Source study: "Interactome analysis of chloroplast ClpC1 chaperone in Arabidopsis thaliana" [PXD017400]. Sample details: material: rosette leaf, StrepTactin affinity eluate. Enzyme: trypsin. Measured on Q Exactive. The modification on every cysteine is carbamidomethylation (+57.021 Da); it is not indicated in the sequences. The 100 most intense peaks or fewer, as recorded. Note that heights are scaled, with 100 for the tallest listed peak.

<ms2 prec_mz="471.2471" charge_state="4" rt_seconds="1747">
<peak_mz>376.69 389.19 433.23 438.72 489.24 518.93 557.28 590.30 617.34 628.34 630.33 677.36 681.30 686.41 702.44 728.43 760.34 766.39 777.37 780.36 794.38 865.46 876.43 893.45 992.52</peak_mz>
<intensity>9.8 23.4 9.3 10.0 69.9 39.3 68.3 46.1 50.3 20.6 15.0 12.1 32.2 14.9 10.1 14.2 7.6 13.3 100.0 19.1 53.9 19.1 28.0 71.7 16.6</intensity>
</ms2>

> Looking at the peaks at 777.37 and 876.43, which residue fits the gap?
Gap: 99.06 | Match: valine (V) | Residue mass: 99.07

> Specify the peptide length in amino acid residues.
Peptide length = 15 residues.

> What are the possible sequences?
LVDDRFFLVCKGQER
Confidence in the match: 99%

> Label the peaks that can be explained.
489.24 is y4 | 617.34 is y5 | 777.37 is y6 | 389.19 is y6 2+ | 876.43 is y7 | 438.72 is y7 2+ | 518.93 is y12 3+ | 557.28 is y13 3+ | 590.30 is y14 3+ | 893.45 is b7 | 760.34 is y6-NH3 | 865.46 is a7